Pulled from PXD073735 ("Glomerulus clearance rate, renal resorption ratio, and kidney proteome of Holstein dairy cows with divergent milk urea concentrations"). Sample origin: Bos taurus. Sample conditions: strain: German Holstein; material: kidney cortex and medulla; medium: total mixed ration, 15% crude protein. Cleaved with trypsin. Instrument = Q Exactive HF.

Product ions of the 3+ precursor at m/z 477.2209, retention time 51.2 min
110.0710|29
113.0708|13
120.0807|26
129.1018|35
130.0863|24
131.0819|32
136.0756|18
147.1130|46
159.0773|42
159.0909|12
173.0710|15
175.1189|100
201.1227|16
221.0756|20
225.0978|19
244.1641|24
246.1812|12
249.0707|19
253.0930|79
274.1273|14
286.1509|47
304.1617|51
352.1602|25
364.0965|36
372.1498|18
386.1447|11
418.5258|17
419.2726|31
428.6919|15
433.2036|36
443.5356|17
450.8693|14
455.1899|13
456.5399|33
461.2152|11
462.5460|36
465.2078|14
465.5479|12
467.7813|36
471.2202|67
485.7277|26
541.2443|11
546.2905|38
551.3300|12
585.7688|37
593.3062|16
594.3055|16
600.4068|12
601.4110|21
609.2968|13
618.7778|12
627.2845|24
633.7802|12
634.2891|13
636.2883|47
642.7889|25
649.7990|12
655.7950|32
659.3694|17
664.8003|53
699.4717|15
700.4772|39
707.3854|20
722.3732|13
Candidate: TGTAEVSSILEER plus a calcium ion in place of two protons (+37.947 Da), site not determined
Est. probability: 0.90
Other candidates: n/a
Organism: Bos taurus | Measured neutral mass: 1428.641 Da
Peak labels: 131.0819 -> a2, 159.0773 -> b2, 175.1189 -> y1, 286.1509 -> y2-H2O, 304.1617 -> y2, 433.2036 -> y3, 443.5356 -> y12³⁺, 471.2202 -> precursor-H2O³⁺, 541.2443 -> y9-H2O²⁺, 546.2905 -> y4, 585.7688 -> y10²⁺, 627.2845 -> y11-H2O²⁺, 636.2883 -> y11²⁺, 655.7950 -> y12-H2O²⁺, 659.3694 -> y5, 664.8003 -> y12²⁺